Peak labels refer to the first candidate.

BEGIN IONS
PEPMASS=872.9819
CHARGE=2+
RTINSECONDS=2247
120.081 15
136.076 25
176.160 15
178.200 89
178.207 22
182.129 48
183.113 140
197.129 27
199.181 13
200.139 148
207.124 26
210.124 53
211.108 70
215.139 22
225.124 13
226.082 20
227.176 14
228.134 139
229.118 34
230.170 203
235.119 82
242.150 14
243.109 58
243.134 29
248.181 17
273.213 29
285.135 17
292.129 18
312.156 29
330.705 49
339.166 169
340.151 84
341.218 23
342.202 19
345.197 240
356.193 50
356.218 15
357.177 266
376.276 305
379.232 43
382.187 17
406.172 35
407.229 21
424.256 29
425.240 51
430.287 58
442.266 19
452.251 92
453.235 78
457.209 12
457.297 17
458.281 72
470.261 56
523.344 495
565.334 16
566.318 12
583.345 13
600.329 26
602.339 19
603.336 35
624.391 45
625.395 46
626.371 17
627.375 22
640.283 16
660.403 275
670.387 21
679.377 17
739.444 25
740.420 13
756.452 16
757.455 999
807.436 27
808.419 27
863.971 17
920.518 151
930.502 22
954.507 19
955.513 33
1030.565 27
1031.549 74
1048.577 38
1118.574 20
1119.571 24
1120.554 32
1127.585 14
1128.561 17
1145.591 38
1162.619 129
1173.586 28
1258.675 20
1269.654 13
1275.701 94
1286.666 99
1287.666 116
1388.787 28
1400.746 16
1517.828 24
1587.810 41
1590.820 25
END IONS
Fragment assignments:
376.276	y1+
523.344	y2+
660.403	y3+
757.455	y4+
920.518	y5+
1048.577	y6+
1162.619	y7+
1275.701	y8+
1388.787	y9+
1517.828	y10+
228.134	b2+
357.177	b3+
470.261	b4+
583.345	b5+
739.444	y4-H2O+
1031.549	y6-NH3+
1145.591	y7-NH3+
1258.675	y8-NH3+
210.124	b2-H2O+
211.108	b2-NH3+
339.166	b3-H2O+
340.151	b3-NH3+
452.251	b4-H2O+
453.235	b4-NH3+
565.334	b5-H2O+
566.318	b5-NH3+
679.377	b6-H2O+
807.436	b7-H2O+
808.419	b7-NH3+
200.139	a2+
442.266	a4+
863.971	precursor-H2O++
199.181	int. IL-CO
207.124	int. PH-CO
215.139	int. EI-CO
225.124	int. EI-H2O
227.176	int. IL
229.118	int. VE
235.119	int. PH
243.109	int. NQ
243.134	int. EI
285.135	int. HF
292.129	int. QY
341.218	int. ILN
342.202	int. VEI
356.193	int. LNQ
356.218	int. EIL
382.187	int. PHF
406.172	int. NQY
120.081	imm. F
136.076	imm. Y
230.170	tag ion
Candidate: QVEILNQYPHFK(+229.16)
Chance of being right: 0.99
Formula: C79[13C]4H126N19[15N]O21
Explained intensity: 72%
Protein: Epoxide hydrolase 1 (Ephx1, Q9D379)
Location: 106-117
Organism: Mus musculus
Residues whose order the peaks leave open: Q1-V2

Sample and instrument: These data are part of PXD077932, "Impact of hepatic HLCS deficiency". The sample material stems from Mus musculus. Sample conditions: run type: fraction series; material: liver; genotype: Hlcs floxed; time: 24 h fasted; tmt mix: eGFP-injected control and iCre-injected Hlcs liver knockout; fraction: 1. For digestion, trypsin was used. Measured on Orbitrap Fusion Lumos (HCD).